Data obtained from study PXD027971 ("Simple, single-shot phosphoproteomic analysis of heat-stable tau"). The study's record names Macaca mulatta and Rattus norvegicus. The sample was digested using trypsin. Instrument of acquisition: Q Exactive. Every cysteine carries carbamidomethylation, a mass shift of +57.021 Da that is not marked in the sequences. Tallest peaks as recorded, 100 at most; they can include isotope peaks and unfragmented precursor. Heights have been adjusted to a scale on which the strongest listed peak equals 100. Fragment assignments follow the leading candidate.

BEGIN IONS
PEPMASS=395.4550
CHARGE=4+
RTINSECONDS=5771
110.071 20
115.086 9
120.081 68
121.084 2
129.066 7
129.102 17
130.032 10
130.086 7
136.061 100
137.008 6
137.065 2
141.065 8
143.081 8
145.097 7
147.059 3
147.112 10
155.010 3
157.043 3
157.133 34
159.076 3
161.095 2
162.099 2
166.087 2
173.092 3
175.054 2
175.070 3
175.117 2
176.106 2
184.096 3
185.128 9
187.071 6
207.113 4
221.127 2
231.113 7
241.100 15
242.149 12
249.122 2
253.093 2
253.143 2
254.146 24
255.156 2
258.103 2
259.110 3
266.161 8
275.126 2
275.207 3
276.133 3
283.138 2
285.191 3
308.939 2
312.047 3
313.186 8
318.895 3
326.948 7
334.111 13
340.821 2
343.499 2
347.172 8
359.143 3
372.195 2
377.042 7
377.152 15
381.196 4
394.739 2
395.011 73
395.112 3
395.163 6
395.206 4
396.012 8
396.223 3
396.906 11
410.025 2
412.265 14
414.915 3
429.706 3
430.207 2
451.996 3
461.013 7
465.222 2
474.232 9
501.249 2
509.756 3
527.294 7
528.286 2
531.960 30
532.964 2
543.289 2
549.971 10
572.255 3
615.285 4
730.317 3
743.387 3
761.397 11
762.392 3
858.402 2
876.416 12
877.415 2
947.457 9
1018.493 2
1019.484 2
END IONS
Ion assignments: 147.112 y1 +K; 275.207 y2 +K; 412.265 y3 +H; 527.294 y4 +D; 761.397 y6 +SF; 381.196 y6(2+); 876.416 y7 +D; 947.457 y8 +A; 474.232 y8(2+); 1018.493 y9 +A; 509.756 y9(2+); 185.128 b2 +AI; 242.149 b3 +G; 313.186 b4 +A; 129.102 y1-H2O; 130.086 y1-NH3; 743.387 y6-H2O; 372.195 y6-H2O(2+); 858.402 y7-H2O; 429.706 y7-H2O(2+); 465.222 y8-H2O(2+); 543.289 b6-H2O; 157.133 a2; 285.191 a4; 276.133 internal GAF; 110.071 imm. H; 120.081 imm. F; 121.084 imm. F 13C; 430.207 y7-H2O(2+) 13C; 877.415 y7 13C
Top hit: AIGAFTAADSFDHKK (confidence 99%)
Modified residues: none; Molecular formula: C71H107N19O22; Monoisotopic mass: 1577.7838 Da; Precursor mass error: +4.5 ppm; Explained intensity: 35%; Backbone bonds with an ion: 11 of 14; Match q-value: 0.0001; From protein: Parvalbumin alpha (Pvalb, P02625); Residues: 15-29; Taxon: Rattus norvegicus; Neutral mass: 1577.791 Da; Residues whose order the peaks leave open: A1-I2, F5-T6, S10-F11